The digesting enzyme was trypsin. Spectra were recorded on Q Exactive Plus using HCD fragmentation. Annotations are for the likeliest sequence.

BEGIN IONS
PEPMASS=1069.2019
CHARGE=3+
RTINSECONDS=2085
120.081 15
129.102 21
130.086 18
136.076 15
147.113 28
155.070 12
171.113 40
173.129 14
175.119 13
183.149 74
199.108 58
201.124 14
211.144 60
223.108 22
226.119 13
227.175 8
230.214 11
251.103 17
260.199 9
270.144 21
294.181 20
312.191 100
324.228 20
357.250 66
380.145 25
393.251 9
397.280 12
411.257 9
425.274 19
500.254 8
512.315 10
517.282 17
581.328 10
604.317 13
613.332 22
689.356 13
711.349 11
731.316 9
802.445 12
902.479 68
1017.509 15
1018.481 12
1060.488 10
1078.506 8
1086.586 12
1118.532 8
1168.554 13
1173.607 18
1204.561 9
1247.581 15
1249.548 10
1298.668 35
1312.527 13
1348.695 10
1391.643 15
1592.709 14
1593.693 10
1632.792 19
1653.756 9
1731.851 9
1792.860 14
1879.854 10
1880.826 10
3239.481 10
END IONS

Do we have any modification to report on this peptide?
Yes; carbamidomethylation on C18, deamidation on N22 and carbamidomethylation on C27.

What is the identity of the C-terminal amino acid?
Lysine, K.

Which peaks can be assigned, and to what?
y1 = 147.113 | y2 = 260.199 | y3 = 357.250 | y4 = 517.282 | y5 = 604.317 | y8 = 902.479 | y9 = 1017.509 | y10 = 1173.607 | y14 = 1632.792 | y15 = 1731.851 | y21²⁺ = 1168.554 | y23²⁺ = 1247.581 | b2 = 199.108 | b3 = 312.191 | b4 = 425.274 | b5 = 512.315 | y1-H2O = 129.102 | y1-NH3 = 130.086 | y4-NH3 = 500.254 | b3-H2O = 294.181 | b6-H2O = 581.328 | a2 = 171.113 | a4 = 397.280 | int(LS-CO) = 173.129 | int(PL-CO) = 183.149 | int(LS) = 201.124 | int(PL) = 211.144 | int(LL) = 227.175 | int(PLL) = 324.228

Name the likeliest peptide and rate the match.
TPLLSSLSATSNNSTVAC[+57.0215]IDRN[+0.9840]GLQSC[+57.0215]PIK
Match confidence: high